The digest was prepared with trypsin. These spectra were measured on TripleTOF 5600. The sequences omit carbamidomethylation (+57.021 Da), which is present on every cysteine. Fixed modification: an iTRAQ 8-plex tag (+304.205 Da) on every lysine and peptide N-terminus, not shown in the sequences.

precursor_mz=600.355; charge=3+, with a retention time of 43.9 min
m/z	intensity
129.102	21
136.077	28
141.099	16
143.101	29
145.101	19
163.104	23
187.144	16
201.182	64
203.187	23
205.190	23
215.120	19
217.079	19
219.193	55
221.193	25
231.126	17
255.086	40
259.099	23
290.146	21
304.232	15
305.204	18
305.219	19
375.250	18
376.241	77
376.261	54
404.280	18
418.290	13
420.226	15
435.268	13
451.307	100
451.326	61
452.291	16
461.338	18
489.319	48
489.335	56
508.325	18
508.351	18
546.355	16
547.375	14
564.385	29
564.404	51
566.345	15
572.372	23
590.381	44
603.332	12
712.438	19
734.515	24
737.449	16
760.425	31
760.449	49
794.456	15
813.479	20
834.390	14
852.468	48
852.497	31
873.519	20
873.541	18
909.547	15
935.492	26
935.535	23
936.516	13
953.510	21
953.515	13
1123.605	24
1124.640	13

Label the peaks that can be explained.
y1 at 451.326, y2 at 508.351, y4 at 712.438, y5 at 813.479, b1 at 376.241, b2 at 489.335, b3 at 546.355, b5 at 760.449, b6 at 873.541, y6-NH3 at 909.547, a2 at 461.338

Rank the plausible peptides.
ALGVDILTGFGK, probability 99%